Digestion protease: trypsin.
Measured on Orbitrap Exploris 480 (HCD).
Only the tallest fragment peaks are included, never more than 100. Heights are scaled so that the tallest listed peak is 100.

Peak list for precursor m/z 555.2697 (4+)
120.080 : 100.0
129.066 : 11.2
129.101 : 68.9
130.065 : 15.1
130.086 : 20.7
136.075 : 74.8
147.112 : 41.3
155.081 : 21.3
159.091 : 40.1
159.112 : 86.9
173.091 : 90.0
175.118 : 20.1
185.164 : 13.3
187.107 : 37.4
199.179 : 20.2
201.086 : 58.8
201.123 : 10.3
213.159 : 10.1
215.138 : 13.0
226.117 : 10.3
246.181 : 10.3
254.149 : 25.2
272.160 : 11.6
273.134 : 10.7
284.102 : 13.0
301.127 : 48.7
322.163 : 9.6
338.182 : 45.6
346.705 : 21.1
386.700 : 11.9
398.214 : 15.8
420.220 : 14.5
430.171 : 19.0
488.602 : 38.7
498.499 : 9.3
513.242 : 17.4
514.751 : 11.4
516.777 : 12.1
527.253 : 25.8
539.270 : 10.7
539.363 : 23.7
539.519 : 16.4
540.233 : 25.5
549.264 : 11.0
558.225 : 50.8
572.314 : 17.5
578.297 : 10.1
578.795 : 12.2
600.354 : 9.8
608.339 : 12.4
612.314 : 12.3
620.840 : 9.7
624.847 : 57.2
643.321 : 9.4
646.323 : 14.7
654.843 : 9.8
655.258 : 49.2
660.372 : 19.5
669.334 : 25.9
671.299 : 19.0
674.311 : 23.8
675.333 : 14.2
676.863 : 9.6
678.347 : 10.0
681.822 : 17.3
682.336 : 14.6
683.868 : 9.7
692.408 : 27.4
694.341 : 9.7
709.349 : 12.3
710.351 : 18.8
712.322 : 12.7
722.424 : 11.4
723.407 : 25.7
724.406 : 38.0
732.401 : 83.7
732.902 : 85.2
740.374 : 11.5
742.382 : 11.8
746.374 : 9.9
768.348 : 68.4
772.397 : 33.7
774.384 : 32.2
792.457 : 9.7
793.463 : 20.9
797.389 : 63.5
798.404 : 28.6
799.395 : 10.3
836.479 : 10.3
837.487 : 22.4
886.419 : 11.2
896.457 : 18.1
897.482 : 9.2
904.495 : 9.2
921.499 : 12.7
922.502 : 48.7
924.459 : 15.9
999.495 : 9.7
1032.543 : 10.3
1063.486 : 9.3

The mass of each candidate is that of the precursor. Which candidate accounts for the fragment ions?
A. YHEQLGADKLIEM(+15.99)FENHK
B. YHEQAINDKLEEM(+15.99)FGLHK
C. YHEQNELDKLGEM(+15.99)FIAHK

A
Series b and y, matched ions: 10 for A, 5 for B and 4 for C.

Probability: 99%
Peak assignments:
y1: 147.11
y3: 398.21
y4: 527.25
y8: 1063.49
y11^2: 710.35
y13^2: 774.38
b2: 301.13
b3: 430.17
b4: 558.23
b10^2: 578.30
y1-H2O: 129.10
y1-NH3: 130.09
y11-CH4SO^2: 678.35
y13-CH4SO^2: 742.38
b9-NH3^2: 513.24
a2: 273.13
parent-CH4SO^4: 539.27
Imm-F: 120.08
Imm-Y: 136.08
parent-CH4SO^4 M+1: 539.52
b10^2 M+1: 578.80